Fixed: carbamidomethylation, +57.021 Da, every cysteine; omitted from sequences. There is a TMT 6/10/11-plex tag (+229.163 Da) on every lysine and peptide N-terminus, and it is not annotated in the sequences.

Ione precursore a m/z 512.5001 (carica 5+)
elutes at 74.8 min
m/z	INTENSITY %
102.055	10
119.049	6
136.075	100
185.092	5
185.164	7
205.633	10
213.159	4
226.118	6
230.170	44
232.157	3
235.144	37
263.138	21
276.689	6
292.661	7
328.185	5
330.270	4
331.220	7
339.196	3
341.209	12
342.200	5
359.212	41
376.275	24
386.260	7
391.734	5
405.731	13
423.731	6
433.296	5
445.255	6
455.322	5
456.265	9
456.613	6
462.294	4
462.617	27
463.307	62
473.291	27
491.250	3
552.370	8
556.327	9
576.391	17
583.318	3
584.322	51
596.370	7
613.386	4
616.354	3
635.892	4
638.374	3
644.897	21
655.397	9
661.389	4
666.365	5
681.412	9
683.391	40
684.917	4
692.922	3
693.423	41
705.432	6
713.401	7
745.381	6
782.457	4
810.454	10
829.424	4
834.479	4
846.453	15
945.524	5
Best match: EPQVYVLDPPKEELSK
Chance of being right: 99%
Elemental formula: C109[13C]12H195N22[15N]3O34
Monoisotopic mass: 2557.4612 Da
Precursor error: +1.1 ppm
Share of listed intensity explained: 80%
Backbone bonds with an ion: 14 of 15
Neutral mass: 2557.464 Da
Order not fixed by the main ion series: L7-D8
Annotated peaks: immonium Y 136.08; y2 463.31; b3 584.32; intact tag 230.17; y8^2 693.42; b1 359.21; b4 683.39; int(VY-28) 235.14; y8^3 462.62; y1 376.28; int(VY) 263.14; y7^2 644.90; y3 576.39; b5 846.45; int(PPKEE) 810.45; immonium E 102.06; int(PPKE) 681.41; a3 556.33; a4 655.40; b2 456.27; int(PPK) 552.37; int(VL-28) 185.16; y6^2 596.37; a1 331.22; int(PKEE) 713.40; y4 705.43; int(PQ) 226.12; b6 945.52; int(VLD) 328.19; b4-17 666.37; y7-18^2 635.89; b5-17 829.42; y5 834.48; int(VL) 213.16; y2^2 232.16; int(YVLD) 491.25

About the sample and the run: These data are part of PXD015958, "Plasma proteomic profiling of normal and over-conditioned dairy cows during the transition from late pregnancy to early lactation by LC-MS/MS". The sample originates from Bos taurus. Recorded for this sample: strain: Holstein; material: blood plasma. enzyme=trypsin. MS/MS acquired on Q Exactive Plus.